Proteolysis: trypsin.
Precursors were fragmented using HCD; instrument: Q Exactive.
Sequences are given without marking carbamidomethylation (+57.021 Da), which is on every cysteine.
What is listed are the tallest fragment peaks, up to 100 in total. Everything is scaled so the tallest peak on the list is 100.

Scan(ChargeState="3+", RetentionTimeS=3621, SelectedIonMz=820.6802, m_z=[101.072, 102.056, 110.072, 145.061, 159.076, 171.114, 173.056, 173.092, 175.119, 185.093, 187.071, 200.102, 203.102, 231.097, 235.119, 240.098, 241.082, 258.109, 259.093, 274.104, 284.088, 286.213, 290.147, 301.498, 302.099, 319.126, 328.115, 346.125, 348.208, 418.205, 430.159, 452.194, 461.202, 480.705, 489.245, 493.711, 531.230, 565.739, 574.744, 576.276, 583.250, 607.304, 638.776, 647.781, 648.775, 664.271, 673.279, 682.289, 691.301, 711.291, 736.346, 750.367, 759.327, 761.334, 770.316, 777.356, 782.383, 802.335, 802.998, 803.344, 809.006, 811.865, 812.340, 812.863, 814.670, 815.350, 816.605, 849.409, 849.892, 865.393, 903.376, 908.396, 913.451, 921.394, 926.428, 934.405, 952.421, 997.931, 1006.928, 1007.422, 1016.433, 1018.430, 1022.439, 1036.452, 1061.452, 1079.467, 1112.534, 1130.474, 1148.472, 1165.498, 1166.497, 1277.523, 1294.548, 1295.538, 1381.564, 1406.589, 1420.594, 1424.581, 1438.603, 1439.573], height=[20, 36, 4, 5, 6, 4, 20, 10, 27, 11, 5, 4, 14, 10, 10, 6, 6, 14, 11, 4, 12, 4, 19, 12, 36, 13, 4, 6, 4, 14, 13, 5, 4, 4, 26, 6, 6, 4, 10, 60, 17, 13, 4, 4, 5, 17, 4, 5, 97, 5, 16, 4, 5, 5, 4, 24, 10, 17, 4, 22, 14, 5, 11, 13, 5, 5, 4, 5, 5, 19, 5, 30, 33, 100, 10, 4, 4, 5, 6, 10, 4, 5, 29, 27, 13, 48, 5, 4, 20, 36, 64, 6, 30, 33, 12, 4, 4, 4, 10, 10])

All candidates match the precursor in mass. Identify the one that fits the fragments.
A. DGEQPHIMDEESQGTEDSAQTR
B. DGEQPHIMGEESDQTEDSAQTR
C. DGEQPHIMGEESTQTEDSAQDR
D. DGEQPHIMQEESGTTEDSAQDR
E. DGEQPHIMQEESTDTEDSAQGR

The answer is D.

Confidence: 0.99
What each peak is: 101.07 (Q immonium), 102.06 (E immonium), 110.07 (H immonium), 145.06 (a2), 159.08 (internal GT), 173.06 (b2), 175.12 (y1), 185.09 (internal TT-H2O), 187.07 (internal GE), 200.10 (internal AQ), 203.10 (internal TT), 231.10 (internal TE), 235.12 (internal PH), 240.10 (internal EQ-H2O), 241.08 (internal EE-H2O), 258.11 (internal EQ), 259.09 (internal EE), 274.10 (a3), 284.09 (b3-H2O), 290.15 (y2), 302.10 (b3), 328.12 (internal EES-H2O), 346.13 (internal EES), 418.21 (y3), 430.16 (b4), 452.19 (y8-H2O++), 461.20 (y8++), 489.25 (y4), 531.23 (y10-H2O++), 574.74 (b10-NH3++), 576.28 (y5), 583.25 (b10++), 607.30 (internal PHIMQ), 638.78 (b11-H2O++), 647.78 (b11++), 664.27 (b6), 682.29 (b12-H2O++), 691.30 (y6), 711.29 (b13-NH3++), 736.35 (internal PHIMQE), 770.32 (b14++), 777.36 (b7), 802.34 (y7-H2O), 812.34 (b15-NH3++), 814.67 (precursor-H2O+++), 903.38 (y8-H2O), 908.40 (b8), 921.39 (y8), 1006.93 (y18-H2O++), 1007.42 (y18-NH3++), 1022.44 (y9), 1036.45 (b9), 1061.45 (y10-H2O), 1079.47 (y10), 1148.47 (b10-NH3), 1165.50 (b10), 1166.50 (y11), 1277.52 (b11-NH3), 1294.55 (b11), 1295.54 (y12), 1381.56 (b12), 1420.59 (b13-H2O), 1424.58 (y13), 1438.60 (b13)